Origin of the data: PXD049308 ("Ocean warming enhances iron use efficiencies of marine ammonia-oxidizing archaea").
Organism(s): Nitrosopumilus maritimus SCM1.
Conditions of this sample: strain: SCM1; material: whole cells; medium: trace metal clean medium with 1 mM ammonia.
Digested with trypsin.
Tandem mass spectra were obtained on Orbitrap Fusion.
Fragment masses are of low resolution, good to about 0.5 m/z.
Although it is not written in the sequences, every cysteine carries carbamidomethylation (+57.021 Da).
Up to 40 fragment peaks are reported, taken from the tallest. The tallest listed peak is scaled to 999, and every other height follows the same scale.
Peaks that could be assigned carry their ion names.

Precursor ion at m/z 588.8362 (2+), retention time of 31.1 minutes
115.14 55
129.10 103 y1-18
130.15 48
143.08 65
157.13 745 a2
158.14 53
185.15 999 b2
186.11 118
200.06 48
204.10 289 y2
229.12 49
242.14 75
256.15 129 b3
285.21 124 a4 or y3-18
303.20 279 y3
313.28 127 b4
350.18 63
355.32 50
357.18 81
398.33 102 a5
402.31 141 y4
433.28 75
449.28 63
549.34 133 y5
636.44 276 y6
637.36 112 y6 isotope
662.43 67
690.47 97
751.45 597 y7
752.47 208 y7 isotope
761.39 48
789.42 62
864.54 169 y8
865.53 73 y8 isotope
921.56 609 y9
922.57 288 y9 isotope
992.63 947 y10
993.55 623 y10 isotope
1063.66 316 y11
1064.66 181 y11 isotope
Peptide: LAAGLDSFVVGK
Reliability: 99%
Formula: C54H89N13O16; Calculated mass: 1175.6550 Da; Mass error: +2.4 ppm; Matched intensity: 87%; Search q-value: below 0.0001; Source protein: Glutamyl-tRNA reductase (hemA, A9A333); Species: Nitrosopumilus maritimus; Precursor neutral mass: 1175.658 Da; Order not fixed by the main ion series: G11-K12